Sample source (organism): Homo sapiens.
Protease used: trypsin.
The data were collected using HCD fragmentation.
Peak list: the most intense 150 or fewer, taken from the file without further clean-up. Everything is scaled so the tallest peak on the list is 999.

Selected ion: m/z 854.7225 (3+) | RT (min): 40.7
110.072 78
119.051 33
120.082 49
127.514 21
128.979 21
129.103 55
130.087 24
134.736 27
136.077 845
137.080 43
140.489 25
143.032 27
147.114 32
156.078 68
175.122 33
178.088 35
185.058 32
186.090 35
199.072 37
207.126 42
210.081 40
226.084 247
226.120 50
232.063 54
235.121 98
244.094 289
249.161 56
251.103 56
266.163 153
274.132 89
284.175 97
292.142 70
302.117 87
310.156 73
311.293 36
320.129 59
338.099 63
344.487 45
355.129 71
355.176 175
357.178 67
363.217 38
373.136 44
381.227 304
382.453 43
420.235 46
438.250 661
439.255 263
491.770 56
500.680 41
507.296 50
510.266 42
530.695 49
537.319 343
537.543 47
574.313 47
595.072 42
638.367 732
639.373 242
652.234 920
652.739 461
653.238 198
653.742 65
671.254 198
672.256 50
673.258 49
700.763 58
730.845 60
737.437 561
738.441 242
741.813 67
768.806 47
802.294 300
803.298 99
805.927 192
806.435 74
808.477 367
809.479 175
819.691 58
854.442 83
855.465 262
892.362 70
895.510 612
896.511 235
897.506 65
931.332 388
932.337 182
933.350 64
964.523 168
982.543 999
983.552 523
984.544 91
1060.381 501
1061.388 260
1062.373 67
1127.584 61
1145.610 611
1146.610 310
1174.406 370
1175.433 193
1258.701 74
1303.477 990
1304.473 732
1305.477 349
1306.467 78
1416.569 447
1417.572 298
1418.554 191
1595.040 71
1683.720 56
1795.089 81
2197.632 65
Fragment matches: 147.114 = y1, 284.175 = y2, 381.227 = y3, 438.250 = y4, 537.319 = y5, 638.367 = y6, 737.437 = y7, 808.477 = y8, 895.510 = y9, 982.543 = y10, 491.770 = y10++, 1145.610 = y11, 1258.701 = y12, 129.103 = y1-H2O, 130.087 = y1-NH3, 266.163 = y2-H2O, 363.217 = y3-H2O, 964.523 = y10-H2O, 1127.584 = y11-H2O, 207.126 = internal PH-CO, 226.084 = internal EN-H2O, 235.121 = internal PH, 244.094 = internal EN, 251.103 = internal YS, 292.142 = internal GPH, 355.129 = internal EEN-H2O, 357.178 = internal NEL, 373.136 = internal EEN, 110.072 = imm H, 136.077 = imm Y, 137.080 = imm Y 13C, 439.255 = y4 13C, 639.373 = y6 13C, 738.441 = y7 13C, 809.479 = y8 13C, 896.511 = y9 13C, 983.552 = y10 13C, 1146.610 = y11 13C
Interpretation: [Carbamyl]-QSRPC[Carbamidomethyl]MEENELYSSAVTVGPHK
Estimated probability: 0.90
Lower-ranked matches: none close
Modifications: carbamylation on the N-terminus and carbamidomethylation on C5
Explained intensity: 48%
Protein: Docking protein 2 (DOK2, O60496)
Position in protein: 128-149
Order not fixed by the main ion series: Q1-E10